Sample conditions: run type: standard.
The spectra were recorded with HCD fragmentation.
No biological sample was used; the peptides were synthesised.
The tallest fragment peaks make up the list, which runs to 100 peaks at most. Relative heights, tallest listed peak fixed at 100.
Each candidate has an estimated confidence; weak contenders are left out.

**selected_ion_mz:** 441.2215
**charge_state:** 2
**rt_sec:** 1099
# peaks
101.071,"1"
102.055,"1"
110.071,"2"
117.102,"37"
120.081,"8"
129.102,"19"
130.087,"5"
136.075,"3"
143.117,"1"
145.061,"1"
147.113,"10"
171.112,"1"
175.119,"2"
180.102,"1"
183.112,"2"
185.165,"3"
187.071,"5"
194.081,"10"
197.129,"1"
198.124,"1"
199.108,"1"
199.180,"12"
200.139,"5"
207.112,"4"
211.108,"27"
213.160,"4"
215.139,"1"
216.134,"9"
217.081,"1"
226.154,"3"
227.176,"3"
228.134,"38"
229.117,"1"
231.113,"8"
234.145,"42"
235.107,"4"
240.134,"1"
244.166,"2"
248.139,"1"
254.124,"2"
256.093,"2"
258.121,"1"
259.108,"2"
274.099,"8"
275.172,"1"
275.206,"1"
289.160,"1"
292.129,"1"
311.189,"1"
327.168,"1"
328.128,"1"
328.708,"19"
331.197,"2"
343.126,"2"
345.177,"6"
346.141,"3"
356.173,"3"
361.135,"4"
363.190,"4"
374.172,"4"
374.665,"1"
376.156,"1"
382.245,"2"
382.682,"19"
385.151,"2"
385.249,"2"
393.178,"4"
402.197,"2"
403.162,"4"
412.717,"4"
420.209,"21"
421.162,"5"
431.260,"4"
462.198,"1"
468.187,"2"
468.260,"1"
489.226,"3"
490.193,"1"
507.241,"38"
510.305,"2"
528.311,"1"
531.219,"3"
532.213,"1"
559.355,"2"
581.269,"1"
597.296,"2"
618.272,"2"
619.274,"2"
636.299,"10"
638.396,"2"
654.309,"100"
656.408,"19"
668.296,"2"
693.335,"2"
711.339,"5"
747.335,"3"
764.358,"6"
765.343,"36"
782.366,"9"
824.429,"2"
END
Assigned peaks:
| m/z | ion |
|---|---|
| 101.07 | imm. Q |
| 102.06 | imm. E |
| 120.08 | imm. F |
| 129.10 | y1-H2O |
| 130.09 | y1-NH3 |
| 145.06 | SG internal |
| 147.11 | y1 |
| 187.07 | GE internal |
| 200.14 | a2 |
| 207.11 | FS-CO internal |
| 211.11 | b2-NH3 |
| 216.13 | y2-H2O |
| 217.08 | ES internal |
| 228.13 | b2 |
| 234.15 | y2 |
| 235.11 | FS internal |
| 254.12 | y5++ |
| 292.13 | FSG internal |
| 345.18 | y3-H2O |
| 361.14 | SGES internal |
| 363.19 | y3 |
| 382.68 | y7-H2O++ |
| 402.20 | y4-H2O |
| 420.21 | y4 |
| 489.23 | y5-H2O |
| 507.24 | y5 |
| 636.30 | y6-H2O |
| 654.31 | y6 |
| 764.36 | y7-H2O |
| 765.34 | y7-NH3 |
| 782.37 | y7 |
Best candidate: VQFSGESK [99%]
Molecular formula: C38H60N10O14
Theoretical neutral mass: 880.4290 Da
Precursor mass error: -0.7 ppm
Share of listed intensity explained: 65%
Bond coverage: 7 of 7
Precursor neutral mass: 880.428 Da